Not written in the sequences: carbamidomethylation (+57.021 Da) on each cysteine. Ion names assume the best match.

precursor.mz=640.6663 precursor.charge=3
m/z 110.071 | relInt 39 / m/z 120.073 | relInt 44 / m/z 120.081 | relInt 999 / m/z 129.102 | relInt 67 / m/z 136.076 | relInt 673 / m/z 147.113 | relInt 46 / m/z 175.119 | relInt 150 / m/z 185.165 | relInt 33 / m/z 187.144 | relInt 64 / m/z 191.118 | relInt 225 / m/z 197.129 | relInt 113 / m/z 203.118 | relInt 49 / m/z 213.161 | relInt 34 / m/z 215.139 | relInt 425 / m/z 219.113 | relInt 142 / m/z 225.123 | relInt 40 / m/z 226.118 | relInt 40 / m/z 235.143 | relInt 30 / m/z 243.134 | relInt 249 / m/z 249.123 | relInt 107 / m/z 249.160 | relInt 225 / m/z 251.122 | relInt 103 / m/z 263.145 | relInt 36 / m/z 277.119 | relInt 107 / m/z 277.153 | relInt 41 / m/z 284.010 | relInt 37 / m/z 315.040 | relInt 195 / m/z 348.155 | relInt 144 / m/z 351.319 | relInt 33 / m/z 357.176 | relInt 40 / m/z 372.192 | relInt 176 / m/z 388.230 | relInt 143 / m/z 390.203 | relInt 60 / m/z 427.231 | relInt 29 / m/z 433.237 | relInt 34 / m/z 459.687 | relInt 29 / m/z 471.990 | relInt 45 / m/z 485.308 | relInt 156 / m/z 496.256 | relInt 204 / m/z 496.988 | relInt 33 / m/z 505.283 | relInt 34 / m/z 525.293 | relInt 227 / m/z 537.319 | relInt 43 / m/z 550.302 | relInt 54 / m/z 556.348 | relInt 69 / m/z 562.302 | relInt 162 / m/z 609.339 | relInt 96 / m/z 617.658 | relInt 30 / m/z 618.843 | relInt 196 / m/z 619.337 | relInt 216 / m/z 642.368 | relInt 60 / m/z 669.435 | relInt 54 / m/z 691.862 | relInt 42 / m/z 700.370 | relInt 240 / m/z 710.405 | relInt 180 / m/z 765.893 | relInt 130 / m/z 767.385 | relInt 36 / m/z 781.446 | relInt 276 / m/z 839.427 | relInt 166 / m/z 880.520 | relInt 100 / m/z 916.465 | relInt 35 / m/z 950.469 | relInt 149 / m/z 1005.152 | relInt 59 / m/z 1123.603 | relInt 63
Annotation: 175.119 -> y1, 388.230 -> y4, 525.293 -> y5, 263.145 -> y5++, 710.405 -> y7, 781.446 -> y8, 880.520 -> y9, 505.283 -> y10++, 1123.603 -> y11, 562.302 -> y11++, 618.843 -> y12++, 700.370 -> y13++, 765.893 -> y14++, 839.427 -> y15++, 243.134 -> b2, 390.203 -> b3, 691.862 -> y13-NH3++, 225.123 -> b2-H2O, 372.192 -> b3-H2O, 215.139 -> a2, 249.160 -> int(YL-CO), 277.153 -> int(YL), 357.176 -> int(LNE), 110.071 -> imm. H, 120.081 -> imm. F, 136.076 -> imm. Y
Putative peptide: ELFMYLNEVAGKHGVGR
P(correct): 99%
Other possibilities: none
Modified residues: none
Calculated mass: 1918.9724 Da
Error: +2.5 ppm
Backbone bonds with an ion: 12 of 16
Protein match: Argininosuccinate synthase (ASS1, P00966)
Protein positions: 249-265
Organism: Homo sapiens
Residues the ladder does not order: E1-L2, G11-K12, G14-G16

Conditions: The sample analysed here came from Homo sapiens. Fragmented by HCD.